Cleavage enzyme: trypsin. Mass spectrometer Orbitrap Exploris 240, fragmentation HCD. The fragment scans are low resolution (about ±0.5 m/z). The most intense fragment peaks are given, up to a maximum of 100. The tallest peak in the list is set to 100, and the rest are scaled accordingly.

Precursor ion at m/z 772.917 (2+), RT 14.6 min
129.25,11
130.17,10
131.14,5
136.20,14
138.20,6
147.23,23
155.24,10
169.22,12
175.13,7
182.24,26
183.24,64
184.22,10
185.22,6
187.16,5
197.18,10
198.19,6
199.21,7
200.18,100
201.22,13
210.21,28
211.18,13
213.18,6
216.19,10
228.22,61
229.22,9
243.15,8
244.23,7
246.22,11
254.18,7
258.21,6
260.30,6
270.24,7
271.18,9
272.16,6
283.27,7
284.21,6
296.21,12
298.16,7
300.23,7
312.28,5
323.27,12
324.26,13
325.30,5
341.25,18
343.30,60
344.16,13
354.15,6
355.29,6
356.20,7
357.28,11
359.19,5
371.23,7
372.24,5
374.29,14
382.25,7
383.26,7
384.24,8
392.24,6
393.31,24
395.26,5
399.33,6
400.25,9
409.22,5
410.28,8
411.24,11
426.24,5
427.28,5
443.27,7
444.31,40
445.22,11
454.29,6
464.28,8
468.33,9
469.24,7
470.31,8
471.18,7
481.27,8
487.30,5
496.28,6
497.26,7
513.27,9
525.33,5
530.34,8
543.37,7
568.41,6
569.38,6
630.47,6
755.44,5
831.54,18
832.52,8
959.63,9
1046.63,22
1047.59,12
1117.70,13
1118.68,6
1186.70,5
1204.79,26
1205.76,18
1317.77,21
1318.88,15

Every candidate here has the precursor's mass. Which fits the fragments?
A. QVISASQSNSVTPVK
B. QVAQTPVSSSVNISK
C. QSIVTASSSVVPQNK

QVISASQSNSVTPVK, option A. Matching b and y ions: 15 for A, 6 for B and 3 for C.

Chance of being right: 99%
Peak assignments:
129.25	y1-H2O
147.23	y1
200.18	a2
210.21	b2-H2O
228.22	b2
246.22	y2
323.27	b3-H2O
324.26	b3-NH3
341.25	b3
343.30	y3
400.25	a4
410.28	b4-H2O
411.24	b4-NH3
444.31	y4
445.22	y4 iso1
481.27	b5-H2O
525.33	y5-H2O
543.37	y5
568.41	b6-H2O
569.38	b6-NH3
630.47	y6
831.54	y8
832.52	y8 iso1
959.63	y9
1046.63	y10
1047.59	y10 iso1
1117.70	y11
1118.68	y11 iso1
1186.70	y12-H2O
1204.79	y12
1205.76	y12 iso1
1317.77	y13
1318.88	y13 iso1